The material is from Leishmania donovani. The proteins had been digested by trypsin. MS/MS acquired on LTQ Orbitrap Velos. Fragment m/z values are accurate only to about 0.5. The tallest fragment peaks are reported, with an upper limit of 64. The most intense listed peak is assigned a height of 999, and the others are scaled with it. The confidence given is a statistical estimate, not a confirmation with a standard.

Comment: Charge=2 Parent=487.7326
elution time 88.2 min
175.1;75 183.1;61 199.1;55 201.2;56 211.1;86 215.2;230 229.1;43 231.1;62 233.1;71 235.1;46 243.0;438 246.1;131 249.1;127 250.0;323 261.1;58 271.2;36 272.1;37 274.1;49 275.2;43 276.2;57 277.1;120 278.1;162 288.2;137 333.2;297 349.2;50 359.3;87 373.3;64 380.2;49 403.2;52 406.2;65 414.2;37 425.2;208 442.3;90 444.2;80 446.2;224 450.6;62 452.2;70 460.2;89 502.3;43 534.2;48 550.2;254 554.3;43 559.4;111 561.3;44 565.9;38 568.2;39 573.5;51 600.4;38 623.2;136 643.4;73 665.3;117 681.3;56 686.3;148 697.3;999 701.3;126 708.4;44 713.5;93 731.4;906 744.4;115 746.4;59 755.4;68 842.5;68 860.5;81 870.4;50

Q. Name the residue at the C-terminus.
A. Arginine [R].

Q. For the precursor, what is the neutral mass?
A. M = (m/z − 1.00728) × 2 = 973.451 Da.

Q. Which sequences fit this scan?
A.
* NYFFNNR (99%)

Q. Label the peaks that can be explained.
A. 175.1 y1; 403.2 y3; 550.2 y4; 697.3 y5; 349.2 y5(2+); 860.5 y6; 278.1 b2; 425.2 b3; 686.3 b5; 271.2 y2-18; 272.1 y2-17; 261.1 b2-17; 250.0 a2

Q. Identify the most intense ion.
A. The peak at m/z 697.3 comes from y5, that is, the last 5 residues (FFNNR), charge 1+.

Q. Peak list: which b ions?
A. b2, b3 and b5.